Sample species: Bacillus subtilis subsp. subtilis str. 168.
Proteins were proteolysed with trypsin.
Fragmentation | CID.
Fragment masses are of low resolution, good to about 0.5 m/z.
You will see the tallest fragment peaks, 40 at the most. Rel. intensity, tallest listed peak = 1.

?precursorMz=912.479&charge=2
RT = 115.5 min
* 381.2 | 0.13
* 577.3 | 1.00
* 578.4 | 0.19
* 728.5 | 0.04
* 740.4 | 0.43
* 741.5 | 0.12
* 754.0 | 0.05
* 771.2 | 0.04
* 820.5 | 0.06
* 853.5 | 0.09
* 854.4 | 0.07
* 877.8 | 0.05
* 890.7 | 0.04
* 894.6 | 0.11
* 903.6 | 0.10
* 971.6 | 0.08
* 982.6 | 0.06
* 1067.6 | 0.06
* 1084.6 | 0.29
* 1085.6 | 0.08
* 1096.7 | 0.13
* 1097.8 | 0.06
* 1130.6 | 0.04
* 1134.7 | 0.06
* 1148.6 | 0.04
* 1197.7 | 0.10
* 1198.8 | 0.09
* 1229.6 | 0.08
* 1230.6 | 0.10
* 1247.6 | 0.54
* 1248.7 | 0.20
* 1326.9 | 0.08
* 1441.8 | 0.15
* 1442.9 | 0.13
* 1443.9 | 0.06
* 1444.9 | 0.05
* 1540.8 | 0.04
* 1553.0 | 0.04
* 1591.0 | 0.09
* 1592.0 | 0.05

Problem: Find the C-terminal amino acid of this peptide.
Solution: Residue: lysine (K).

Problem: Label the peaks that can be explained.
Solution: 381.2 = y3, 577.3 = y5, 740.4 = y6, 853.5 = y7, 982.6 = y8, 1096.7 = y9, 1197.7 = y10, 1441.8 = y12, 1540.8 = y13, 771.2 = y13 2+, 820.5 = y14 2+, 728.5 = b7, 971.6 = b9, 1084.6 = b10, 1247.6 = b11, 1591.0 = b14, 1067.6 = b10-NH3, 1229.6 = b11-H2O, 1230.6 = b11-NH3, 1326.9 = y11 or b12-H2O, 903.6 = parent-H2O 2+, 578.4 = y5 M+1, 741.5 = y6 M+1, 1085.6 = b10 M+1, 1097.8 = y9 M+1, 1198.8 = y10 M+1, 1248.7 = b11 M+1, 1442.9 = y12 M+1, 1592.0 = b14 M+1

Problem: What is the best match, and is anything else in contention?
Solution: {"IAVVDETNELYPVFSK": 0.99}